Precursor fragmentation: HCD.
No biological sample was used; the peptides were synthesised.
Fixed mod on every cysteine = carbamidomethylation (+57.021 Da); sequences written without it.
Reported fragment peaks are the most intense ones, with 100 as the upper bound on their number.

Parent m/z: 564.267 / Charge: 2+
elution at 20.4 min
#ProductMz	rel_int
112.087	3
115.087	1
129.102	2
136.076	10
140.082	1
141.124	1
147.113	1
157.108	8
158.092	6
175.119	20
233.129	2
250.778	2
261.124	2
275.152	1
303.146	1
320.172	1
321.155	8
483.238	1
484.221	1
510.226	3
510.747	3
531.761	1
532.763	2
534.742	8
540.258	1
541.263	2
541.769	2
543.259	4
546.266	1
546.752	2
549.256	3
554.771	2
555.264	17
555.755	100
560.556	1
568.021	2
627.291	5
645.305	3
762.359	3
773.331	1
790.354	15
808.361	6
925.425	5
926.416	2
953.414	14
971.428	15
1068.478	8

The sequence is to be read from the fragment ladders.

The 2+ precursor ion, m/z 564.267, has neutral mass 1126.519 Da.

Reading from the C-terminal end, the y series starts at water plus a proton (19.018):
y1 175.119: +156.101 = R
y(n) 645.305: +470.186 = residues left unassigned
y(n) 808.361: +163.056 = Y
y(n) 971.428: +163.067 = Y
Intact peptide (MH+) less the final y ion: 156.10 = R

b ladder, starting at 1.007 for a proton, read from the N-terminus:
b2 320.172: +319.165 = possibly R + Y (order not shown)
b3 483.238: +163.066 = Y
b4 540.258: +57.020 = G
b5 627.291: +87.033 = S
b6 790.354: +163.063 = Y
b7 953.414: +163.060 = Y
Step from the final b ion to the whole peptide (MH+ - H2O): 156.10 = R

The peptide assignment is RYYGSYYR, for which the calculated mass is 1126.520 Da.

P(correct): 99%
Peak identities: y1 (175.119); y5 (645.305); y6 (808.361); y7 (971.428); b2 (320.172); b3 (483.238); b4 (540.258); b5 (627.291); b6 (790.354); b7 (953.414); y1-18 (157.108); y1-17 (158.092); y2-17 (321.155); y3-17 (484.221); b2-17 (303.146); b6-17 (773.331); a6 (762.359); a7 (925.425); precursor-18(2+) (555.264); precursor-17(2+) (555.755); imm R-17 (112.087); imm Y (136.076)